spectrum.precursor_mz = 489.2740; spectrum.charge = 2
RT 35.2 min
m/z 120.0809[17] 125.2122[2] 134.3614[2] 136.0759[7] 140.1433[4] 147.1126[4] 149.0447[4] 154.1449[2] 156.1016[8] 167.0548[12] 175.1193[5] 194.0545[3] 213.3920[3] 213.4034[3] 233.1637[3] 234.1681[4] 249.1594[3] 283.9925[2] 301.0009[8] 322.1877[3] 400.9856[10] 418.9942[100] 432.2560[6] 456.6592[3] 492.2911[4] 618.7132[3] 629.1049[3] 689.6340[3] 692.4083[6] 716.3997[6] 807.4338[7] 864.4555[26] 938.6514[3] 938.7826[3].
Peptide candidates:
1) IGDK(lac)AVFR | 90%
Modified residues: lactylation on K4
Formula: C44H72N12O13
Theoretical neutral mass: 976.5342 Da
Share of listed intensity explained: 24%
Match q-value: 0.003
Neutral mass: 976.533 Da
Order taken from the database: A5-V6
Peak identities: 120.0809 (imm. F); 175.1193 (y1); 322.1877 (y2); 492.2911 (y4); 692.4083 (y5); 807.4338 (y6); 864.4555 (y7)

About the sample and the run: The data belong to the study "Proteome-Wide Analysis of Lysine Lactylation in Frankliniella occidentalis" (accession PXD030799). Sampled organism(s): Frankliniella sp. BIOUG14947-G11. Conditions of this sample: material: whole insect; extract: anti-lactyllysine immunoaffinity enrichment. The peptides come from proteins digested with trypsin. Instrument: Q Exactive HF, HCD.